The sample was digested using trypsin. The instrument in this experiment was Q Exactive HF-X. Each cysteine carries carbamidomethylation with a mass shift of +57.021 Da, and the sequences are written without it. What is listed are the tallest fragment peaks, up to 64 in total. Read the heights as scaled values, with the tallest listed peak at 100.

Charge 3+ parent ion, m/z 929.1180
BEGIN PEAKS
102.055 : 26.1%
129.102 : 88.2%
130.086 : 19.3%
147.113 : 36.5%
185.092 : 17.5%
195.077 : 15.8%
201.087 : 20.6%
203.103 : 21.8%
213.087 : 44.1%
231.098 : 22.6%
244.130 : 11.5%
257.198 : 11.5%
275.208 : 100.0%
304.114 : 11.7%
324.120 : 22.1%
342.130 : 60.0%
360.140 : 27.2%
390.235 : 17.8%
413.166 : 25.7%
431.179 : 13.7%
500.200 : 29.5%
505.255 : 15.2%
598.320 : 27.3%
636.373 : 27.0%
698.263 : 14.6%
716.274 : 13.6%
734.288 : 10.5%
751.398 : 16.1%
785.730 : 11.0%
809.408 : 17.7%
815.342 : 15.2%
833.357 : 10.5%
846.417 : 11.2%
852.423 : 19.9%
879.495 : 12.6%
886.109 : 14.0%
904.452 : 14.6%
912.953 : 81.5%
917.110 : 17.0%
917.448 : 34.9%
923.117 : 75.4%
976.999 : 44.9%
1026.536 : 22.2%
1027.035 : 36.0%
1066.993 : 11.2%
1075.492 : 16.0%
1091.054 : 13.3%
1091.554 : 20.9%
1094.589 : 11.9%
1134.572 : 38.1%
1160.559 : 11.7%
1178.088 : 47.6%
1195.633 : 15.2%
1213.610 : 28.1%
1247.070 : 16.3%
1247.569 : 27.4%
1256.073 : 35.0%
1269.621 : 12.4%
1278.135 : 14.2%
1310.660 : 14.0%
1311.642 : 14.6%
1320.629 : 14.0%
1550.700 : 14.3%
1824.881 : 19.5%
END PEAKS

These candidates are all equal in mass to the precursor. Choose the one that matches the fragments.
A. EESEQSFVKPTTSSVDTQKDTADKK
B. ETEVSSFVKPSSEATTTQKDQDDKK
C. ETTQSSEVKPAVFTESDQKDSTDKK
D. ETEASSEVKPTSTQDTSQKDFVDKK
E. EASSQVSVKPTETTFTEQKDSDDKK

ETEASSEVKPTSTQDTSQKDFVDKK, option D. The matched b and y ions number 4 for A, 9 for B, 6 for C, 25 for D and 6 for E.

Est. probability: 99%
Identified fragments:
* 275.21 = y2
* 129.10 = y1-18
* 912.95 = y16(2+)
* 923.12 = precursor-18(3+)
* 342.13 = b3-18
* 1178.09 = y21(2+)
* 977.00 = y17(2+)
* 213.09 = b2-18
* 1134.57 = y20(2+)
* 147.11 = y1
* 1027.04 = y18(2+)+i
* 1256.07 = b23(2+)
* 500.20 = b5-18
* 1213.61 = y22(2+)
* 1247.57 = b23-17(2+)
* 598.32 = y10(2+)
* 360.14 = b3
* 636.37 = y5
* 102.06 = a1
* 413.17 = b4-18
* 231.10 = b2
* 1026.54 = y18(2+)
* 203.10 = a2
* 1091.55 = y19(2+)+i
* 201.09 = internal-EA
* 852.42 = y23(3+)
* 130.09 = y1-17
* 390.24 = y3
* 809.41 = y22(3+)
* 1247.07 = b23-18(2+)
* 751.40 = y6
* 1075.49 = b20(2+)
* 815.34 = b8-18
* 1195.63 = y10
* 1278.14 = y23(2+)
* 886.11 = y24(3+)
* 1310.66 = y11
* 431.18 = b4
* 716.27 = b7-18
* 1091.05 = y19(2+)
* 879.50 = y7
* 1269.62 = y23-17(2+)
* 1094.59 = y9
* 304.11 = internal-SSE
* 244.13 = internal-KD
* 257.20 = y2-18
* 734.29 = b7
* 833.36 = b8